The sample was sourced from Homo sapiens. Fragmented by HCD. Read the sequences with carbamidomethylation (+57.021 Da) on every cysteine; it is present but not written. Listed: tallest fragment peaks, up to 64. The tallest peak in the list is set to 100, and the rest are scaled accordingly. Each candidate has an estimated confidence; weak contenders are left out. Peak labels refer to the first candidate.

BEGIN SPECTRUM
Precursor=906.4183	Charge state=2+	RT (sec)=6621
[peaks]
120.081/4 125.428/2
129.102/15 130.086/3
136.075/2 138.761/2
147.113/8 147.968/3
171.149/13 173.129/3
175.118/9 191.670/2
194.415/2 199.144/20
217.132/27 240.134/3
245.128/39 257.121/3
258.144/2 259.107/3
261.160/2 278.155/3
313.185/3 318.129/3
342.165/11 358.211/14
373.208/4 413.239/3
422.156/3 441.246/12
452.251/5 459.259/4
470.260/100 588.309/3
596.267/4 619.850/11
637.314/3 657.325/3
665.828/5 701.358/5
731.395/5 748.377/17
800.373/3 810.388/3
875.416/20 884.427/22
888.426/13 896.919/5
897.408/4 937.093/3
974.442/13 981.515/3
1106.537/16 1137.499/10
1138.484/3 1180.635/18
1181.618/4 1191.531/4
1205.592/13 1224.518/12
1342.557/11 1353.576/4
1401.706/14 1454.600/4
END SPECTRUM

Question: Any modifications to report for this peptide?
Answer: None.

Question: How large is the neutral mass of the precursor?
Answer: It comes to 1810.822 Da, via (m/z − 1.00728) × 2.

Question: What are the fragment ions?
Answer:
y1 +K 147.113
y3 +PE 373.208
y4 +P 470.260
y7 +SQD 800.373
y9 +SS 974.442
y10 +Y 1137.499
y12 +ES 1353.576
b2 +PF 245.128
b3 +L 358.211
b4 +T 459.259
b5 +E 588.309
y1-18 129.102
y1-17 130.086
y2-18 258.144
y4-18 452.251
b4-18 441.246
b6-18 657.325
a2 217.132
precursor-18^2 897.408
internal FL 261.160
internal TES 318.129
imm F 120.081
imm Y 136.075

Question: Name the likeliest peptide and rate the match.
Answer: PFLTESYSSSQDPPEK (almost certain)

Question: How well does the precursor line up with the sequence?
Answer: The error is -2.2 ppm, given a calculated m/z of 906.4203.

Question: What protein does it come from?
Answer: Ubiquitin-like modifier-activating enzyme 1 (UBA1, P22314), residues 612 to 627.

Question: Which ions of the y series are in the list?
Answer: y1, y3, y4, y7, y9, y10 and y12.

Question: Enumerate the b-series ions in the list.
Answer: b2, b3, b4 and b5.